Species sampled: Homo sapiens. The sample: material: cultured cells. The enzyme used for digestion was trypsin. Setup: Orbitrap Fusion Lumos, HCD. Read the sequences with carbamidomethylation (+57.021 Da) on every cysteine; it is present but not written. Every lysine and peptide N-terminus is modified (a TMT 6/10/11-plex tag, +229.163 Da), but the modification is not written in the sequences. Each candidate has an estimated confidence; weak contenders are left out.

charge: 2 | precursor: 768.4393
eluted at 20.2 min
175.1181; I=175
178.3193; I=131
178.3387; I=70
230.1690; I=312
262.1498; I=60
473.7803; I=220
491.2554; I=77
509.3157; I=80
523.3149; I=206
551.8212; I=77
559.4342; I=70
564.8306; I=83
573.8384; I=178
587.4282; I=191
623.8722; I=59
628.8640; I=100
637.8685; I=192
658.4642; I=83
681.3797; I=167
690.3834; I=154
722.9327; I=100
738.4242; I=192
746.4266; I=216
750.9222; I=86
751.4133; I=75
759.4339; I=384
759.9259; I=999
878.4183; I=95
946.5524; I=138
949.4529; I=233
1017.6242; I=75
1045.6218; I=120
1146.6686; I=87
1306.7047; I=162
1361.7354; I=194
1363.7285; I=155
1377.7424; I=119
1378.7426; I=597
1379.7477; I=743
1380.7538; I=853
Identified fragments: y1 +R at 175.1181; y2 +S at 262.1498; y4 +TQ at 491.2554; y7 +CQV at 878.4183; y8 +A at 949.4529; b1 +K at 587.4282; b2 +A at 658.4642; b4 +CQ at 946.5524; b4++ at 473.7803; b5 +V at 1045.6218; b5++ at 523.3149; b6 +T at 1146.6686; b6++ at 573.8384; b7++ +Q at 637.8685; b8++ +S at 681.3797; b6-H2O++ at 564.8306; b7-H2O++ at 628.8640; a1 at 559.4342; a5 at 1017.6242; parent-H2O++ at 759.4339; parent-NH3++ at 759.9259; tag ion at 230.1690
What it could be:
  KACQVTQSR 99%
Molecular formula: C58[13C]8H116N18[15N]2O19S
Calculated monoisotopic mass: 1534.8655 Da
Precursor error: -1.0 ppm
Matched intensity: 51%
Bonds covered: 7 of 8
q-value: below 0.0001
Protein: Dr1-associated corepressor (DRAP1, Q14919)
Position in protein: 52-60
Organism: Homo sapiens
Neutral mass: 1534.864 Da
Order not shown by the fragments: C3-Q4